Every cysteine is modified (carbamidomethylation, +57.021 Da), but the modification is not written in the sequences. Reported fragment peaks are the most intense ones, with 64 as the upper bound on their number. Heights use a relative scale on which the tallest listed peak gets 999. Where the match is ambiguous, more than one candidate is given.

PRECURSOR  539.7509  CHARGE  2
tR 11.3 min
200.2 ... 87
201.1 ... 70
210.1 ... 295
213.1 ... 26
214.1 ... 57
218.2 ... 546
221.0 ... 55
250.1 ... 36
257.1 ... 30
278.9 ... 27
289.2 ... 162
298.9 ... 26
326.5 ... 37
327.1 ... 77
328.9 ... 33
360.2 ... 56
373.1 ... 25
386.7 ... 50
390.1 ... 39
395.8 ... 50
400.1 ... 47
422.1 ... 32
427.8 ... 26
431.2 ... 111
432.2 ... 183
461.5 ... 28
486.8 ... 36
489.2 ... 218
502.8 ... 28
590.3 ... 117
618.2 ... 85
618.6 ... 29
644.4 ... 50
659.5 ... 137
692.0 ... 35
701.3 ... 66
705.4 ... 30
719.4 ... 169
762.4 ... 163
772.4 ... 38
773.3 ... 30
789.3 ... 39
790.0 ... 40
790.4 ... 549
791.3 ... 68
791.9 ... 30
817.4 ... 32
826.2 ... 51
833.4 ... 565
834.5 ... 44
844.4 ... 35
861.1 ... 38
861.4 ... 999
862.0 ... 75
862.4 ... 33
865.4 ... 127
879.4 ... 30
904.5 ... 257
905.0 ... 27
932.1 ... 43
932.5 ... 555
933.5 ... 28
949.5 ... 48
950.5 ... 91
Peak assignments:
861.4  b8
932.5  b9
790.4  b7
218.2  y2
489.2  b4
719.4  b6
762.4  a7
289.2  y3
865.4  y8
590.3  y6
431.2  b8²⁺
200.2  y2-H2O
618.2  b5
791.3  b7 M+1
701.3  b6-H2O
214.1  b2
360.2  y4
772.4  b7-H2O
844.4  b8-NH3
705.4  y7
933.5  b9 M+1
Likeliest peptide: GRCDETAAAK (prob. 99%)
PTMs: only the fixed ones
Matched intensity: 59%
Backbone bonds with an ion: 8 of 9
Protein match: E3 ubiquitin-protein ligase RNF169 (RNF169, Q8NCN4)
Species: Homo sapiens
Precursor neutral mass: 1077.487 Da

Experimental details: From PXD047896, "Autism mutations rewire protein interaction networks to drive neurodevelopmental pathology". The sample material stems from Homo sapiens. Recorded for this sample: method: Orbitrap Fusion Lumos, label-free. The proteins had been digested by trypsin. Fragmentation was carried out by HCD. Low-resolution MS/MS; allow 0.5 m/z on fragment masses.